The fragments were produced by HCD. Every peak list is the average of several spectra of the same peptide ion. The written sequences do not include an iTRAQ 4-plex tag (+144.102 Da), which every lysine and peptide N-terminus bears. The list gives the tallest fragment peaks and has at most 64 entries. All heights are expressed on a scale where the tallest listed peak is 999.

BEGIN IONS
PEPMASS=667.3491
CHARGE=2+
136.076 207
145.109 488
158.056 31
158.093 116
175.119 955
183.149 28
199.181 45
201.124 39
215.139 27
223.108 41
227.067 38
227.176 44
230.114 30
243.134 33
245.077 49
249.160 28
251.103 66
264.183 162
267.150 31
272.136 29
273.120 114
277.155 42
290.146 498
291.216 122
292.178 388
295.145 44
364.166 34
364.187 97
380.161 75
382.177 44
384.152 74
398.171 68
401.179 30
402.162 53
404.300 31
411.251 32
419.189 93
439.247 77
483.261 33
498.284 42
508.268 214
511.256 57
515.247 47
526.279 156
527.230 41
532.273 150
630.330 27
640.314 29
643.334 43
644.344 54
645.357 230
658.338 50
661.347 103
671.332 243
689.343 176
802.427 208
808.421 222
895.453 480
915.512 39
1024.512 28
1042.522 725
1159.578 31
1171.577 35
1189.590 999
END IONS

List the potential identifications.
FFSYLIEDR, probability 0.99

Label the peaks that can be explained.
175.119 = y1, 1042.522 = y8, 290.146 = y2, 145.109 = tag ion, 895.453 = y7, 292.178 = b1, 671.332 = b4-18, 645.357 = y5, 808.421 = y6, 508.268 = b3-18, 802.427 = b5, 136.076 = immonium Y, 689.343 = b4, 264.183 = a1, 526.279 = b3, 532.273 = y4, 158.093 = y1-17, 273.120 = y2-17, 661.347 = a4, 364.187 = int(SYL), 419.189 = y3, 439.247 = b2, 380.161 = int(FSY-18), 398.171 = int(FSY), 251.103 = int(SY), 511.256 = int(FSYL), 402.162 = y3-17, 658.338 = precursor-18(2+), 245.077 = int(ED), 515.247 = y4-17, 199.181 = int(LI-28), 227.176 = int(LI), 277.155 = int(YL), 498.284 = a3, 223.108 = int(SY-28), 915.512 = b6, 227.067 = int(ED-18), 243.134 = int(IE), 411.251 = a2, 1159.578 = b8, 401.179 = y3-18, 272.136 = y2-18, 1024.512 = y8-18, 249.160 = int(YL-28), 215.139 = int(IE-28)

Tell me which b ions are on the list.
b1, b2, b3, b4, b5, b6 and b8.